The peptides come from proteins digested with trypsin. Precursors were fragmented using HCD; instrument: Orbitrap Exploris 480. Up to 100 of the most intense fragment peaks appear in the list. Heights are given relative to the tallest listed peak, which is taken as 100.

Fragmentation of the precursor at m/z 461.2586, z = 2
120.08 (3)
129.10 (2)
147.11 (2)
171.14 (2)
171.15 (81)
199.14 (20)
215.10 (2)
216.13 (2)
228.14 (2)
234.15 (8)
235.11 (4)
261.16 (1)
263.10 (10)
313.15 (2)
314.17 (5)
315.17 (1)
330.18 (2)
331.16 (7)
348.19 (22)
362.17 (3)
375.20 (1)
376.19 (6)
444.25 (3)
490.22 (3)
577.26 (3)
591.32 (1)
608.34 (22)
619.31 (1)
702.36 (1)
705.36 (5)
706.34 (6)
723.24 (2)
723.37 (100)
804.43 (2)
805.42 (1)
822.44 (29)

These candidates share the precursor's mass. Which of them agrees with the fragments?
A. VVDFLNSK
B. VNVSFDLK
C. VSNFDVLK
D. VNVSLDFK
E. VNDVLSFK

Answer: A, VVDFLNSK.

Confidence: confident
Identified fragments: 120.08 imm. F, 129.10 y1-H2O, 147.11 y1, 171.15 a2, 199.14 b2, 215.10 int. VD, 216.13 y2-H2O, 228.14 int. LN, 234.15 y2, 235.11 int. DF-CO, 261.16 int. FL, 263.10 int. DF, 314.17 b3, 330.18 y3-H2O, 331.16 y3-NH3, 348.19 y3, 362.17 int. VDF, 375.20 int. FLN, 376.19 int. DFL, 444.25 y4-NH3, 608.34 y5, 705.36 y6-H2O, 706.34 y6-NH3, 723.37 y6, 804.43 y7-H2O, 805.42 y7-NH3, 822.44 y7